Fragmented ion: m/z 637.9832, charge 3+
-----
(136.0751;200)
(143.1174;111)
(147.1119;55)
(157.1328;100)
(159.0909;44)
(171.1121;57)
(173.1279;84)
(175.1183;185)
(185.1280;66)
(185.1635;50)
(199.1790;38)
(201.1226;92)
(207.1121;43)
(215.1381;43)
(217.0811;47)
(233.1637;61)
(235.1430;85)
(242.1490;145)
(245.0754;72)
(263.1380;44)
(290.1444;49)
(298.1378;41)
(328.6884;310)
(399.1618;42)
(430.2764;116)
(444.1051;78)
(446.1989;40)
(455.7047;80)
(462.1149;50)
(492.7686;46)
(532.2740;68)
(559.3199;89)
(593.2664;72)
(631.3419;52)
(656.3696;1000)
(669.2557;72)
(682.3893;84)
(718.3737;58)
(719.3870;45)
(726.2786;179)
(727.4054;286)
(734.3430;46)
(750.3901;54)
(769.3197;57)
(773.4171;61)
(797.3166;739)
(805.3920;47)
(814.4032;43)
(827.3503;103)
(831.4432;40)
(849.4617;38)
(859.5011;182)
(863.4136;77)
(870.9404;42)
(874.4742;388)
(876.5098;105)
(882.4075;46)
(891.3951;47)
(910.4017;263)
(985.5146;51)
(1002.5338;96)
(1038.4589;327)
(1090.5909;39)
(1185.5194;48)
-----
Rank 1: (-17.03)-QFHSGEGAIQFAPEAIAR 99%
Modified residues: cyclisation to pyroglutamate on the N-terminus | Chemical formula: C86H126N24O26 | Precursor mass error: +0.1 ppm | Explained intensity: 65% | Neutral mass: 1910.928 Da | Residues whose order the peaks leave open: Q1-E6, A15-A17
Fragment ions: internal-AI-CO at 157.1328, y1 at 175.1183, internal-AI at 185.1280, internal-IQ at 242.1490, internal-APE at 298.1378, y6^2 at 328.6884, b8^2 at 399.1618, y4 at 430.2764, b9^2 at 455.7047, y9-H2O^2 at 492.7686, y5 at 559.3199, b11^2 at 593.2664, y6 at 656.3696, b6 at 669.2557, b7 at 726.2786, y7 at 727.4054, a8 at 769.3197, b8 at 797.3166, y8 at 874.4742, a9 at 882.4075, b9 at 910.4017, y9-NH3 at 985.5146, y9 at 1002.5338, b10 at 1038.4589, b11 at 1185.5194

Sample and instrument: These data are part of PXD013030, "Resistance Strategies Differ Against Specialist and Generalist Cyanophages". Experimental condition: organism: Synechococcus; treatment: cyanophage infection. For digestion, trypsin was used. The mass spectrometer used was Q Exactive, with HCD as the fragmentation method.